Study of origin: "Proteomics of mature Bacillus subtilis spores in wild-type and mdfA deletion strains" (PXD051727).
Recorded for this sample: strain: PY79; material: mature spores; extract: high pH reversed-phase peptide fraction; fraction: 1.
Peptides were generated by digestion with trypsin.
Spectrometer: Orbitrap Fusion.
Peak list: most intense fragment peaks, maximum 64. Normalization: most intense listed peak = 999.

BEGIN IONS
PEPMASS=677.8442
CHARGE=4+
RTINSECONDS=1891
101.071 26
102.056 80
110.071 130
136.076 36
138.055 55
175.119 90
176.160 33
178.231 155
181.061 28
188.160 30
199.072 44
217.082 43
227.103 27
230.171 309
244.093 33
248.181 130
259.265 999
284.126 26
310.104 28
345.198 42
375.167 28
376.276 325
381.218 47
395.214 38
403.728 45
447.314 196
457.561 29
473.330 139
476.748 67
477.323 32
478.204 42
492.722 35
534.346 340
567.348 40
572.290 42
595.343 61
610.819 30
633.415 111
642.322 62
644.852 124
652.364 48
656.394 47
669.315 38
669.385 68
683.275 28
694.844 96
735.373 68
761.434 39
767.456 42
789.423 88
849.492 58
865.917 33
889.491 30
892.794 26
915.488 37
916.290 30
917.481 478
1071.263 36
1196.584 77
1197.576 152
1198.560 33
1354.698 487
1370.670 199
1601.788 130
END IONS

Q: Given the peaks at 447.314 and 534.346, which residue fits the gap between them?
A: The distance between the peaks is 87.032, which fits the residue mass of serine (S), 87.032.

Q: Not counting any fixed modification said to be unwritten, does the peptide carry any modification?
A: Yes, it has a TMT 6/10/11-plex tag on the N-terminus and a TMT 6/10/11-plex tag on K21.

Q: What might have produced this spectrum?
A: [TMT6plex]-DLHGHQPEGTSVNEESEVSAK[TMT6plex], 99%

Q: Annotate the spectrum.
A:
ion	m/z
y1	376.276
y2	447.314
y3	534.346
y4	633.415
y6	849.492
b1	345.198
b3	595.343
b4	652.364
b5	789.423
b5²⁺	395.214
b6	917.481
b8²⁺	572.290
b11²⁺	694.844
b13	1601.788
b14²⁺	865.917
b10-H2O²⁺	642.322
b11-H2O	1370.670
b12-H2O²⁺	735.373
a3	567.348
a6	889.491
internal PEG	284.126
imm Q	101.071
imm E	102.056
imm H	110.071
cleaved tag	230.171

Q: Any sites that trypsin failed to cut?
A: None.

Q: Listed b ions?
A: b1, b3, b4, b5, b6, b8, b11, b13 and b14.

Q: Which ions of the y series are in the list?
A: y1, y2, y3, y4 and y6.

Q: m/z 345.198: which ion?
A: The ion at m/z 345.198 is b1, corresponding to the first residue (D), charge 1+.